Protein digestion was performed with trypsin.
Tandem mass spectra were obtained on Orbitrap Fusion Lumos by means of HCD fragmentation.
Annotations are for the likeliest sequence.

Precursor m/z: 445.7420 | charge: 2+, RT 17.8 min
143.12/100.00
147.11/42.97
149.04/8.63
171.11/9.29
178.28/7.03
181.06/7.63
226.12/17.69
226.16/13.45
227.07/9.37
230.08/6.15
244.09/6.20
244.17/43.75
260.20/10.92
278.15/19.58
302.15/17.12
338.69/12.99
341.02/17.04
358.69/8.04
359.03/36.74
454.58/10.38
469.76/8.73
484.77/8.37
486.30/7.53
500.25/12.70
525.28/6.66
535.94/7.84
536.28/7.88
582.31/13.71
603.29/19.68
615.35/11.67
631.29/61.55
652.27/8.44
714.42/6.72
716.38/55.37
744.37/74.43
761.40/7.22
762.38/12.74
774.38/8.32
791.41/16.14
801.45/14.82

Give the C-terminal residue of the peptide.
It is lysine (K).

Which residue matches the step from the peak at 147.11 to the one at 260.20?
The difference is 113.09, which corresponds to leucine or isoleucine (L/I), residue mass 113.08.

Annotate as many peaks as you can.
{"147.11": "y1 +K", "260.20": "y2 +L", "338.69": "y5++ +REM", "791.41": "y6 +D", "500.25": "b4", "631.29": "b5 +M", "744.37": "b6 +L", "774.38": "y6-NH3", "603.29": "a5", "716.38": "a6"}

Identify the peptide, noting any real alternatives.
1) VDREMLK [near certain]
Likely also present: GIQDNSPQHSVENKPK, charge 4, m/z 445.23; its peaks: b2 171.11, y2 244.17, y4 486.30, y5 615.35, y6 714.42, y7 801.45